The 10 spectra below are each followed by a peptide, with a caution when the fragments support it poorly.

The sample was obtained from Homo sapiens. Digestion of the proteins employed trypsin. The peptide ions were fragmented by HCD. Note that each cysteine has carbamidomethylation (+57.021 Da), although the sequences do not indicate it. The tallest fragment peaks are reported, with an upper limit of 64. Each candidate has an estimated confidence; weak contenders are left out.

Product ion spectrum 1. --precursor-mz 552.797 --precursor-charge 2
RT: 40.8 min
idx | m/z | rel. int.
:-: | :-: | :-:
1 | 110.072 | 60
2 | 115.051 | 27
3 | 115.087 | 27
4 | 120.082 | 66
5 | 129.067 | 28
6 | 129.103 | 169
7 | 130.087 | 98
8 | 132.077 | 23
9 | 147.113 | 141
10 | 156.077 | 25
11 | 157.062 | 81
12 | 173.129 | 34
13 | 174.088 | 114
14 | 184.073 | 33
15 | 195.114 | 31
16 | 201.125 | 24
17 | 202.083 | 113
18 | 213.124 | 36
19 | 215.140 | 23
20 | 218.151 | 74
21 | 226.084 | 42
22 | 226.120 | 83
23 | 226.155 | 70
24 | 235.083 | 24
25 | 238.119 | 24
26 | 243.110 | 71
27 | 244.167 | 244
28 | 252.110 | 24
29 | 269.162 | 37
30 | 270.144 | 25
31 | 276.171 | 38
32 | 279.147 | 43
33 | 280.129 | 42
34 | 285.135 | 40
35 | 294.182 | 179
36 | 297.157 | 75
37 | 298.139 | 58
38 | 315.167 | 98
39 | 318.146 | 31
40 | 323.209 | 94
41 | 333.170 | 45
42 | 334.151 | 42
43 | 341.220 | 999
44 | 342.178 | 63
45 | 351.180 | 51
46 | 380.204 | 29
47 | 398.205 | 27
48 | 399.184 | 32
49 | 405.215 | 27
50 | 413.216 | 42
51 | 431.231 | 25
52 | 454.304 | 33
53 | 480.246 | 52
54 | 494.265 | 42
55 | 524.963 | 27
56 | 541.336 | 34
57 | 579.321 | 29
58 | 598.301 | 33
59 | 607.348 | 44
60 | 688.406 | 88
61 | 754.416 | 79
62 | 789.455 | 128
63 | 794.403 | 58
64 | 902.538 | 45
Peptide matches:
#1 NSLTFSIPPK via the M+1 peak 0.90
Mods: none; Formula: C51H82N12O15; Order not shown by the fragments: N1-S2
Matched peaks:
- imm. F, 120.082
- y1-H2O, 129.103
- y1-NH3, 130.087
- y1, 147.113
- int SL-CO, 173.129
- a2, 174.088
- b2-H2O, 184.073
- int PP, 195.114
- int SL, 201.125
- b2, 202.083
- int LT, 215.140
- y2-H2O, 226.155
- y2, 244.167
- b3-H2O, 297.157
- b3-NH3, 298.139
- b3, 315.167
- y3-H2O, 323.209
- y3, 341.220
- b4-H2O, 398.205
- y4, 454.304
- y5, 541.336
- y6, 688.406
- y7, 789.455
- y8, 902.538

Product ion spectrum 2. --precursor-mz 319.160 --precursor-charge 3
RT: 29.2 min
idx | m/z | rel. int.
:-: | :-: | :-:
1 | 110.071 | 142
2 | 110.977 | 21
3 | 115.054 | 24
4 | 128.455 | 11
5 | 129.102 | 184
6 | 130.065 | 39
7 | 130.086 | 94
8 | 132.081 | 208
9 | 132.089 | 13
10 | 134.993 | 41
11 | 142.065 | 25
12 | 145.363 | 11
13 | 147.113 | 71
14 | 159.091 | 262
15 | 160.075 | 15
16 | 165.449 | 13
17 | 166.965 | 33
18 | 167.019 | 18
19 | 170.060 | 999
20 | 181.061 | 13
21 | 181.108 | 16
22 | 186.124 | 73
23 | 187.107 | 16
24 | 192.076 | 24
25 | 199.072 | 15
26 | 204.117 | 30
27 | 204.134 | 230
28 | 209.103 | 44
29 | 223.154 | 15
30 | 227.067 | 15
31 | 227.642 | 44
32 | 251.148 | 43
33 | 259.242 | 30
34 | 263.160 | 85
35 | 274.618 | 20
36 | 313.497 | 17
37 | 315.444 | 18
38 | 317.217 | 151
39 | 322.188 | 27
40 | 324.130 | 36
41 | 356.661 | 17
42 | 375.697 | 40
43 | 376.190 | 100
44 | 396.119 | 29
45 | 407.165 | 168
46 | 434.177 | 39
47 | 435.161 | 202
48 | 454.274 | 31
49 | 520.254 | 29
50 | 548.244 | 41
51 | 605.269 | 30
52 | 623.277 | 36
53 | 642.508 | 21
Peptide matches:
#1 WQ(deam)DAHLGK 0.98
Mods: deamidation on Q2; Formula: C43H62N12O13; Order not shown by the fragments: W1-D3
Matched peaks:
- imm. H, 110.071
- y1-H2O, 129.102
- y1-NH3, 130.086
- y1, 147.113
- imm. W, 159.091
- y2-H2O, 186.124
- y2-NH3, 187.107
- y2, 204.134
- y4 2+, 227.642
- y5 2+, 263.160
- y3, 317.217
- int AHL, 322.188
- int DAH, 324.130
- y7-H2O 2+, 376.190
- y4, 454.274

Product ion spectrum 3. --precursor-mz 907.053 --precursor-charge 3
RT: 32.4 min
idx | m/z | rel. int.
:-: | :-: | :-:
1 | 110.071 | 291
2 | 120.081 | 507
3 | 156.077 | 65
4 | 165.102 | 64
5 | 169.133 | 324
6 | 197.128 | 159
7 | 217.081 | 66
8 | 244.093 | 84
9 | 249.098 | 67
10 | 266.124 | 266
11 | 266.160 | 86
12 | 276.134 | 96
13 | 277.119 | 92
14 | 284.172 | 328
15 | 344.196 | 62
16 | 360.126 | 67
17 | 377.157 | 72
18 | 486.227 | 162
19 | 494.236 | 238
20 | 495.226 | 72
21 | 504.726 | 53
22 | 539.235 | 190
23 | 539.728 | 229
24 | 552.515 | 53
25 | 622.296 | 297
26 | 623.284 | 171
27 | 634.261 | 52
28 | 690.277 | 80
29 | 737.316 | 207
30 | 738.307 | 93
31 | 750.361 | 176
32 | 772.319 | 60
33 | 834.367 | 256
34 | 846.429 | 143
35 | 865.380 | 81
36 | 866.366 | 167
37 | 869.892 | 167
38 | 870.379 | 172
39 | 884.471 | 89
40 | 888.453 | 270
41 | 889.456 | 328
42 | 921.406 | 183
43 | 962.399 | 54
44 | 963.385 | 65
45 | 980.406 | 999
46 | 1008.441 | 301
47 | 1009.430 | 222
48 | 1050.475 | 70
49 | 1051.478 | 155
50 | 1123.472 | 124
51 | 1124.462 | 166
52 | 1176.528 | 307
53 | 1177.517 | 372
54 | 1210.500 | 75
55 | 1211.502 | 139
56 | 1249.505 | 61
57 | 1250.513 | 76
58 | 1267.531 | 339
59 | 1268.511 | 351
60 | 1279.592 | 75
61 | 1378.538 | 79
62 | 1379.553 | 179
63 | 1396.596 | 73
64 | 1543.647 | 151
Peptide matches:
#1 HQEVQDQDPVFQ(deam)GSDSSGYQSDHK 0.99
Mods: deamidation on Q12; Formula: C113H163N33O46; Order not shown by the fragments: H1-Q2, E3-V4, F11-Q12, G18-Q20, S21-D22, H23-K24
Matched peaks:
- imm. H, 110.071
- imm. F, 120.081
- int PV-CO, 169.133
- int PV, 197.128
- int QD, 244.093
- b2-NH3, 249.098
- b2, 266.124
- y2-H2O, 266.160
- int FQ(deam), 277.119
- y2, 284.172
- int PVF, 344.196
- b3-H2O, 377.157
- y4, 486.227
- b4, 494.236
- y9 2+, 504.726
- b9 2+, 539.235
- b5, 622.296
- y12 2+, 634.261
- y13-NH3 2+, 690.277
- b6, 737.316
- y14 2+, 772.319
- y7, 834.367
- b7, 865.380
- y16 2+, 870.379
- y8, 921.406
- b8-H2O, 962.399
- b8-NH3, 963.385
- b8, 980.406
- y9, 1008.441
- y10, 1123.472
- b10, 1176.528
- y11, 1210.500
- y12-H2O, 1249.505
- y12-H2O iso1, 1250.513
- y12, 1267.531
- y13-H2O, 1378.538
- y13-NH3, 1379.553
- y14, 1543.647

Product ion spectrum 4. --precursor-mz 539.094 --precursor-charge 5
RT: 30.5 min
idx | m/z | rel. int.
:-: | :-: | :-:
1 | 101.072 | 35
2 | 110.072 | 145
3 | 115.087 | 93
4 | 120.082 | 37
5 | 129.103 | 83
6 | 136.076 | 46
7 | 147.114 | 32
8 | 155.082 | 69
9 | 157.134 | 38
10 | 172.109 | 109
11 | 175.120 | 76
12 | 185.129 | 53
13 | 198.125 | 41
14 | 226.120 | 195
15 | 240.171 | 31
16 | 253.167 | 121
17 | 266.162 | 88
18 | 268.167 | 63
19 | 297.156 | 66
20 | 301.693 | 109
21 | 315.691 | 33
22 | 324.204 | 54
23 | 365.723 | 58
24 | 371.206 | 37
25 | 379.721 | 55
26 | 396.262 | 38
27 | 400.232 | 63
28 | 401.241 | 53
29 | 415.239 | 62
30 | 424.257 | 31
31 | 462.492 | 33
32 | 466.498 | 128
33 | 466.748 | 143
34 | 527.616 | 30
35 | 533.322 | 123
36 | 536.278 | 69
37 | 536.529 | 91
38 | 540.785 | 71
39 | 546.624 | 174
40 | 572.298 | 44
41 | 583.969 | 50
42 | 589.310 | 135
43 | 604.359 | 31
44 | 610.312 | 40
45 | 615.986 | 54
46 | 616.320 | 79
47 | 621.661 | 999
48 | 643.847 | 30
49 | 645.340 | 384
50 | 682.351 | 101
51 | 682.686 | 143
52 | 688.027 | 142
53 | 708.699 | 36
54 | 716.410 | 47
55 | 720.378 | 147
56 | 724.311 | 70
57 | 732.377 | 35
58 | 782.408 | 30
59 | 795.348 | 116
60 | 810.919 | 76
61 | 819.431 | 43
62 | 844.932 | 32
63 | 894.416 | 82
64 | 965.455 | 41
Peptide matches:
#1 HKPGLPQAPQGPSPRPPTRYEPQR 0.90
Mods: none; Formula: C119H187N39O33; Order not shown by the fragments: H1-K2, P3-L5, P12-R15, P16-E21, P22-Q23
Matched peaks:
- imm. Q, 101.072
- imm. H, 110.072
- imm. Y, 136.076
- int PG, 155.082
- y1, 175.120
- int PQ-CO, 198.125
- int PQ, 226.120
- b2, 266.162
- int PGL, 268.167
- int PQA, 297.156
- b6 2+, 315.691
- b11 3+, 371.206
- b7 2+, 379.721
- int KPGL, 396.262
- y3, 400.232
- b8 2+, 415.239
- y13 3+, 527.616
- b5, 533.322
- y14 3+, 546.624
- y9 2+, 572.298
- y15 3+, 589.310
- y16 3+, 621.661
- y17 3+, 645.340
- y18 3+, 688.027
- y19 3+, 720.378
- y13-NH3 2+, 782.408
- y14-NH3 2+, 810.919
- y14 2+, 819.431

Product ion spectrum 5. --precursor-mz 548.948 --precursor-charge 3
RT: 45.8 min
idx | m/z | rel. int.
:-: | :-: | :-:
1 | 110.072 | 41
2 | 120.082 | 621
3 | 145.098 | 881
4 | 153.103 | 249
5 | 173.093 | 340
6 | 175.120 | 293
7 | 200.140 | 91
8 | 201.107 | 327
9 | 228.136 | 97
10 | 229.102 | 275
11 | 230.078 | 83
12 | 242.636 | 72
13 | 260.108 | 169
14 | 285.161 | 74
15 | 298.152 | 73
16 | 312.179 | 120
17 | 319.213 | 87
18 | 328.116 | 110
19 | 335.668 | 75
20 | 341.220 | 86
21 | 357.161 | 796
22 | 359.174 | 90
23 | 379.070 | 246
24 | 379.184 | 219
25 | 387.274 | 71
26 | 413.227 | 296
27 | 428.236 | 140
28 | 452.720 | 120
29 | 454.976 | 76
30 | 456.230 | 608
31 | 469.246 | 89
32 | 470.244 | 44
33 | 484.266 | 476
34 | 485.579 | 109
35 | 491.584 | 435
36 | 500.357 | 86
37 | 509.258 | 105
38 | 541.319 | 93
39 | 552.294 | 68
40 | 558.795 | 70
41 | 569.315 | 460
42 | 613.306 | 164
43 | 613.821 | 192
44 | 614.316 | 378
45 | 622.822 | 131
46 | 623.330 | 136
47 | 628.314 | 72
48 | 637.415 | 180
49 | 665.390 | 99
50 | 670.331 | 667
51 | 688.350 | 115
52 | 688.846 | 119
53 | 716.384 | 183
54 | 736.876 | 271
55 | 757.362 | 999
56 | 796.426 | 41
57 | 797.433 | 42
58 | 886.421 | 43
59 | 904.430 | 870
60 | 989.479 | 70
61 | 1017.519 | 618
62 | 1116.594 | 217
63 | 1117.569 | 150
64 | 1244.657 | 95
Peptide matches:
#1 TAPMQVLFSGEATHR 0.99
Mods: none; Formula: C71H113N21O22S; Order not shown by the fragments: T1-A2
Matched peaks:
- imm. H, 110.072
- imm. F, 120.082
- a2, 145.098
- b2, 173.093
- y1, 175.120
- int QV-CO, 200.140
- int PM-CO, 201.107
- int QV, 228.136
- int PM, 229.102
- y4 2+, 242.636
- int MQ, 260.108
- y5-H2O 2+, 298.152
- y2, 312.179
- y6 2+, 335.668
- int QVL, 341.220
- int PMQ, 357.161
- int MQV, 359.174
- y7 2+, 379.184
- y3, 413.227
- y8 2+, 452.720
- int PMQV, 456.230
- y4, 484.266
- y13 3+, 491.584
- y9 2+, 509.258
- y10 2+, 558.795
- int PMQVL, 569.315
- y5, 613.306
- y11-H2O 2+, 613.821
- y11-NH3 2+, 614.316
- y11 2+, 622.822
- b6, 628.314
- y6, 670.331
- y12 2+, 688.350
- y12 2+ iso1, 688.846
- int PMQVLF, 716.384
- y13 2+, 736.876
- y7, 757.362
- y8-H2O, 886.421
- y8, 904.430
- y9, 1017.519
- y10, 1116.594
- y11, 1244.657

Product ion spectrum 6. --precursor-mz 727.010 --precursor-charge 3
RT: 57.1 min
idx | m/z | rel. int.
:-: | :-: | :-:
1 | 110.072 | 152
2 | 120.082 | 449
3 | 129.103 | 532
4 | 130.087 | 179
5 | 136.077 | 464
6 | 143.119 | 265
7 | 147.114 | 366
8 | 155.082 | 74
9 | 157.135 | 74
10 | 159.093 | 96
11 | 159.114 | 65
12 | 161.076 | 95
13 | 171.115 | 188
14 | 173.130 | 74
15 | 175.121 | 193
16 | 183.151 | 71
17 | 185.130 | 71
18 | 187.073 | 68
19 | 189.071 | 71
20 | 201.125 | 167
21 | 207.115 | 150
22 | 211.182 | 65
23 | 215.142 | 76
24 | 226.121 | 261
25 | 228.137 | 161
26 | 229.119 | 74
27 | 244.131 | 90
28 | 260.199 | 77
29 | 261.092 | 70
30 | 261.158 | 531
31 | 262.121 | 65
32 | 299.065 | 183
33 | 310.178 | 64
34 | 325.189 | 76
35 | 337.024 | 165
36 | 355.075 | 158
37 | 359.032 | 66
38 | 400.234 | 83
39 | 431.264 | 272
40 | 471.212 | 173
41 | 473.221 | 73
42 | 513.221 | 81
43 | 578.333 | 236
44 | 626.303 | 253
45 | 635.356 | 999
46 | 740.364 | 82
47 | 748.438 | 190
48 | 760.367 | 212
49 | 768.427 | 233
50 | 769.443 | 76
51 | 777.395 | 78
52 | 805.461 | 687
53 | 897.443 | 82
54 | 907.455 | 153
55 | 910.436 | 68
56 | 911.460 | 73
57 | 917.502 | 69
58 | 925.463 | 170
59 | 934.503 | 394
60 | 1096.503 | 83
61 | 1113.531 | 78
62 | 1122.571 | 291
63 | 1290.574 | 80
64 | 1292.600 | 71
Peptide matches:
#1 GIGMGNIGPAGMGMEGIGFGINK via the M+1 peak 0.85
Mods: none; Formula: C93H152N26O28S3; Order not shown by the fragments: G1-I2, M4-G11, G20-I21
Matched peaks:
- imm. F, 120.082
- y1-H2O, 129.103
- y1-NH3, 130.087
- a2, 143.119
- y1, 147.114
- int GP, 155.082
- int GM-CO, 161.076
- b2, 171.115
- int EG, 187.073
- int GM, 189.071
- int GPA, 226.121
- b3, 228.137
- y2-NH3, 244.131
- int ME, 261.092
- y2, 261.158
- int GFG, 262.121
- y4, 431.264
- b6-NH3, 513.221
- y5, 578.333
- b7-NH3, 626.303
- y6, 635.356
- y7, 748.438
- y8, 805.461
- b11-H2O, 907.455
- b11, 925.463
- y9, 934.503
- b13-NH3, 1096.503
- b13, 1113.531
- y11, 1122.571

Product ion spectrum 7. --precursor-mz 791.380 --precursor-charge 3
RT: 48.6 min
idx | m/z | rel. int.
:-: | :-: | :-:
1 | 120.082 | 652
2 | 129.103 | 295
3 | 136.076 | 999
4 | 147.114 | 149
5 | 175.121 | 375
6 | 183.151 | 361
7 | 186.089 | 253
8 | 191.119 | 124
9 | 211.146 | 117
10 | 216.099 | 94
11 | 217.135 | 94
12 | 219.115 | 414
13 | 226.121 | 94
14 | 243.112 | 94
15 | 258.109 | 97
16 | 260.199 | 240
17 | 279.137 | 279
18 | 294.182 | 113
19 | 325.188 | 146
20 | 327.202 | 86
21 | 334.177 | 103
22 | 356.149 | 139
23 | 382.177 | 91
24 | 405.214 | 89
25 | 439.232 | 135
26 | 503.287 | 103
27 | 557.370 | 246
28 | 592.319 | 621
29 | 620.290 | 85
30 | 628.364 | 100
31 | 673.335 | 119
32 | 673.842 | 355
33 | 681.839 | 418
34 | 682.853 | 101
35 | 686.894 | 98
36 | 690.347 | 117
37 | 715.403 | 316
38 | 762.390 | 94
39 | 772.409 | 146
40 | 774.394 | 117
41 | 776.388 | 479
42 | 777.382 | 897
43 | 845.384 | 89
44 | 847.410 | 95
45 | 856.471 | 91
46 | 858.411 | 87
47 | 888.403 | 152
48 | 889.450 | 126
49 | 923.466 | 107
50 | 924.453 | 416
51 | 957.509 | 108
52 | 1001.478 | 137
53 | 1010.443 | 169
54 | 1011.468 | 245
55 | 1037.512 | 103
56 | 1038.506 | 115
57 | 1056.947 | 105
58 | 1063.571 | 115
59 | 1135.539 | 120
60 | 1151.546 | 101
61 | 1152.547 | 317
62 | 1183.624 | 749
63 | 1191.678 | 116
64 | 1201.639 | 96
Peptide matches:
#1 YAFGQETNVPLNNFSADQ(deam)VTR 0.85
Mods: deamidation on Q18; Formula: C104H154N28O36; Order not shown by the fragments: Y1-F3, G4-V9, P10-L11, A16-T20
Matched peaks:
- imm. F, 120.082
- imm. Y, 136.076
- y1, 175.121
- int PLN, 325.188
- b3, 382.177
- int PLNN, 439.232
- y12-NH3 2+, 673.335
- y12 2+, 681.839
- y6, 690.347
- y7, 777.382
- y8, 924.453
- b9, 1010.443
- y9, 1038.506
- y10, 1152.547

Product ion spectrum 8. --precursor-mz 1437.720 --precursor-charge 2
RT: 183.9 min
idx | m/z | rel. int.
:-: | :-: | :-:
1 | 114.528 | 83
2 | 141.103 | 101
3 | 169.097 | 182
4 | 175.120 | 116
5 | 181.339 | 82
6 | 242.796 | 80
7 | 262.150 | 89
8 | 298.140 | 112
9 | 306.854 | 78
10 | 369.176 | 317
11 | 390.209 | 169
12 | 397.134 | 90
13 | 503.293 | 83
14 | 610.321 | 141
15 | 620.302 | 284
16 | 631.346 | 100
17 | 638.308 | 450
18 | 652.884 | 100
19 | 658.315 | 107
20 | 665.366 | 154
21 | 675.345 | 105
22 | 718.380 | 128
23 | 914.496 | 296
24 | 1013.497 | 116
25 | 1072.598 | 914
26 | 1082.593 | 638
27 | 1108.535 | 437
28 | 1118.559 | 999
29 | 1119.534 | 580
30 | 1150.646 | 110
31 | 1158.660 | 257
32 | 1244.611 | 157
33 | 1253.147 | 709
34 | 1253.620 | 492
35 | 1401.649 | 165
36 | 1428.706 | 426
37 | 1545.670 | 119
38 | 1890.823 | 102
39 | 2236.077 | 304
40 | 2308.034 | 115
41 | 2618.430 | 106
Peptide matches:
#1 PAEAPTAPSPAQTLENSEPAPVSQLQSR via the M+1 peak 0.80
#2 PAEAPTAPSPAQ(deam)TLENSEPAPVSQLQSR 0.05
Matched peaks (first sequence):
- a2, 141.103
- b2, 169.097
- y1, 175.120
- y2, 262.150
- b3, 298.140
- b4, 369.176
- y3, 390.209
- y4, 503.293
- a7, 610.321
- b7-H2O, 620.302
- y5, 631.346
- b7, 638.308
- y6, 718.380
- y8, 914.496
- y10, 1082.593
- b12, 1118.559
- y24-NH3 2+, 1244.611
- y24 2+, 1253.147
- precursor-NH3 2+, 1428.706
- y21, 2236.077

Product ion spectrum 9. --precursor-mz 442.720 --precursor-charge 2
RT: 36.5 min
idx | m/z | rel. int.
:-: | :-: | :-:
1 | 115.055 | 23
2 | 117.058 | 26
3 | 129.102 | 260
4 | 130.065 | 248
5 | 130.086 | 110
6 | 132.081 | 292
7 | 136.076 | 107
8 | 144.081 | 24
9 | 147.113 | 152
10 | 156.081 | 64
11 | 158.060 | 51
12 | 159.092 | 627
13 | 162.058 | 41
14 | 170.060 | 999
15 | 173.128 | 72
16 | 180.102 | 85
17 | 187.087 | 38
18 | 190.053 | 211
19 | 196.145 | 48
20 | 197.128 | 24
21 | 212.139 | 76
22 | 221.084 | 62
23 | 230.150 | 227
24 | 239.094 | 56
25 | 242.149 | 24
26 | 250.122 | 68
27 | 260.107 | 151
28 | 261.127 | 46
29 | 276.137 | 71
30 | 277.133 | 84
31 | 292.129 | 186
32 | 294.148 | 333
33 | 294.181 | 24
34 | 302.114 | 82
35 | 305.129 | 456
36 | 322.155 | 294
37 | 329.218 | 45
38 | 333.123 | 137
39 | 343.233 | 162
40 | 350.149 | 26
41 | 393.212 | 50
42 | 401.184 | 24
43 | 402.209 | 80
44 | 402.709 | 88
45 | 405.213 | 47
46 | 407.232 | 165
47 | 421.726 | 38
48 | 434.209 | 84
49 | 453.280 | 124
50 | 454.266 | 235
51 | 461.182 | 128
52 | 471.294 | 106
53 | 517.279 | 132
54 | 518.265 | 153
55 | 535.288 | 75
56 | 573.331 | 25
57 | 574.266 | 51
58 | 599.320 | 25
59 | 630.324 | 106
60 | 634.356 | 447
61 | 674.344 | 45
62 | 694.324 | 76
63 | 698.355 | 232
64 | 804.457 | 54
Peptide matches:
#1 WYQIM(ox)K 0.99
Mods: oxidation on M5; Formula: C42H61N9O10S; Order not shown by the fragments: none
Matched peaks:
- y1-H2O, 129.102
- y1-NH3, 130.086
- imm. Y, 136.076
- y1, 147.113
- imm. W, 159.092
- y2-CH4SO, 230.150
- y2-H2O, 276.137
- y2, 294.148
- a2, 322.155
- y3-CH4SO, 343.233
- b2, 350.149
- int YQI, 405.213
- y3, 407.232
- precursor-NH3 2+, 434.209
- b3-NH3, 461.182
- y4-CH4SO, 471.294
- y4-H2O, 517.279
- y4-NH3, 518.265
- y4, 535.288
- b4-NH3, 574.266
- y5-CH4SO, 634.356
- y5, 698.355

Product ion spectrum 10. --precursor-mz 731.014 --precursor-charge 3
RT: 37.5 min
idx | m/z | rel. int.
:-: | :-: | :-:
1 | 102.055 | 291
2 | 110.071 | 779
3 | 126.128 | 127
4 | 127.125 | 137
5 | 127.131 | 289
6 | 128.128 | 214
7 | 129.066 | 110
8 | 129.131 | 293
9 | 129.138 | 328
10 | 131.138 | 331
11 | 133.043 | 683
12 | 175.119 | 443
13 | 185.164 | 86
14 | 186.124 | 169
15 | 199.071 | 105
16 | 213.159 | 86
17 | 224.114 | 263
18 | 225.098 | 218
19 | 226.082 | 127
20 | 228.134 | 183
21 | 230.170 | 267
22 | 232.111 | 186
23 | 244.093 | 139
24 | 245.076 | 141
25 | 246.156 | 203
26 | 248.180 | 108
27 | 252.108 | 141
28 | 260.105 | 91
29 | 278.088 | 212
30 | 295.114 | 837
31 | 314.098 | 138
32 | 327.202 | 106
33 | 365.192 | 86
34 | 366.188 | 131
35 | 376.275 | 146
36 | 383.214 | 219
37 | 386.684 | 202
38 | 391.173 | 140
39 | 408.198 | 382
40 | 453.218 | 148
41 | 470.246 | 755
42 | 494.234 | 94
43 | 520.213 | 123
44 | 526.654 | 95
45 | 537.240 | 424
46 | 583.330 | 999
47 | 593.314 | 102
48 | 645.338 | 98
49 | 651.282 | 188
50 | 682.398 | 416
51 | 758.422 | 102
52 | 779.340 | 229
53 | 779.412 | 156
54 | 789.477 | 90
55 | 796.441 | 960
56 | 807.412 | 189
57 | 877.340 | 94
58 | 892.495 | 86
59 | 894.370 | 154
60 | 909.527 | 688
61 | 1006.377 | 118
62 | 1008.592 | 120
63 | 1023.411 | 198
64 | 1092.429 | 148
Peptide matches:
#1 (carb)-NHIENQDECVLNVISHAR 0.99
Mods: carbamylation on the N-terminus; Formula: C89H143N31O32S; Order not shown by the fragments: N1-H2
Matched peaks:
- imm. E, 102.055
- imm. H, 110.071
- imm. C(cam), 133.043
- y1, 175.119
- int VL-CO, 185.164
- int VL, 213.159
- int SH, 225.098
- int EN-H2O, 226.082
- int LN, 228.134
- int CV-CO, 232.111
- int EN, 244.093
- int DE, 245.076
- y2, 246.156
- int CV, 260.105
- b2-NH3, 278.088
- b2, 295.114
- int VLN, 327.202
- y3-NH3, 366.188
- y3, 383.214
- b3-NH3, 391.173
- b3, 408.198
- y4-NH3, 453.218
- y4, 470.246
- int HIEN, 494.234
- b4-NH3, 520.213
- b4, 537.240
- y5, 583.330
- b5, 651.282
- y6, 682.398
- b6, 779.340
- y7-NH3, 779.412
- y7, 796.441
- b7-NH3, 877.340
- y8-NH3, 892.495
- b7, 894.370
- y8, 909.527
- b8-NH3, 1006.377
- y9, 1008.592
- b8, 1023.411